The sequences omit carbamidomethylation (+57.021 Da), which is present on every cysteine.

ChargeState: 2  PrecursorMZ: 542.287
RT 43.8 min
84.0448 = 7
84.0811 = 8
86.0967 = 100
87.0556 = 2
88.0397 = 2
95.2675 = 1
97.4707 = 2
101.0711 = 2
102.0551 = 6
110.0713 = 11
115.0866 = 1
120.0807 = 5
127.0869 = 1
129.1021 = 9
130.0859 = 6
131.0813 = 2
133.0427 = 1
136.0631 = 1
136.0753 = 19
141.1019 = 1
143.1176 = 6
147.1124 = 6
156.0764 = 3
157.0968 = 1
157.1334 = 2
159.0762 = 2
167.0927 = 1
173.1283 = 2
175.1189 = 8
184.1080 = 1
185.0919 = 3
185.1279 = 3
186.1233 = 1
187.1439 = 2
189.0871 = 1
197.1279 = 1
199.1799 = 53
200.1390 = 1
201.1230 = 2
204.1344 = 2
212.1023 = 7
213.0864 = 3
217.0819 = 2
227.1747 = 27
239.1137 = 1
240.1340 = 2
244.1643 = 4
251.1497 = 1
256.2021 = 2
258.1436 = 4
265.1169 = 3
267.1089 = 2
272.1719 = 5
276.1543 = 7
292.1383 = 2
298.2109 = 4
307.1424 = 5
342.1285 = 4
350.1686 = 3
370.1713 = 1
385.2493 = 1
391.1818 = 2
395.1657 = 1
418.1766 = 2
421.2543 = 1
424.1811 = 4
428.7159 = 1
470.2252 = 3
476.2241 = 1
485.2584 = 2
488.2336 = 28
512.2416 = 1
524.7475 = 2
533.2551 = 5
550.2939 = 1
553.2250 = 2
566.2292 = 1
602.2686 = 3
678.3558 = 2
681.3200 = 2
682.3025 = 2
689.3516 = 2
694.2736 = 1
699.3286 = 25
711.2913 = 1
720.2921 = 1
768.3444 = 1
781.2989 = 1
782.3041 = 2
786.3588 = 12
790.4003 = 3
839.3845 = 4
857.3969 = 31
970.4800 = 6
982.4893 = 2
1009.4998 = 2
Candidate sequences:
1) ILASPNPDEK	near certain, 99%
Mods: none
Chemical formula: C47H78N12O17
Calculated monoisotopic mass: 1082.5608 Da
Measured neutral mass: 1082.559 Da
Termini: one end was not made by the enzyme
Fragment annotation: imm E-H2O 84.0448, imm K-NH3 84.0811, imm L/I 86.0967, imm N 87.0556, imm D 88.0397, imm E 102.0551, y(1)-H2O 129.1021, y(1)-NH3 130.0859, internal-AS-CO 131.0813, y(1) 147.1124, internal-SP-CO 157.0968, internal-LA-CO 157.1334, internal-AS 159.0762, internal-PN-CO 184.1080, internal-SP 185.0919, internal-LA 185.1279, a(2) 199.1799, internal-PN 212.1023, internal-PD 213.0864, b(2) 227.1747, y(2)-H2O 258.1436, y(2) 276.1543, b(3) 298.2109, internal-PDE 342.1285, y(6)²⁺ 350.1686, internal-ASPN 370.1713, y(3) 391.1818, internal-PNPD 424.1811, y(4)-H2O 470.2252, y(4) 488.2336, internal-PNPDE 553.2250, y(6)-H2O 681.3200, y(6)-NH3 682.3025, y(6) 699.3286, y(7)-H2O 768.3444, y(7) 786.3588, b(8)-H2O 790.4003, y(8)-H2O 839.3845, y(8) 857.3969, y(9) 970.4800

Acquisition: Sample organism: Mus musculus. Digestion protease: trypsin. Setup: Q Exactive Plus, HCD.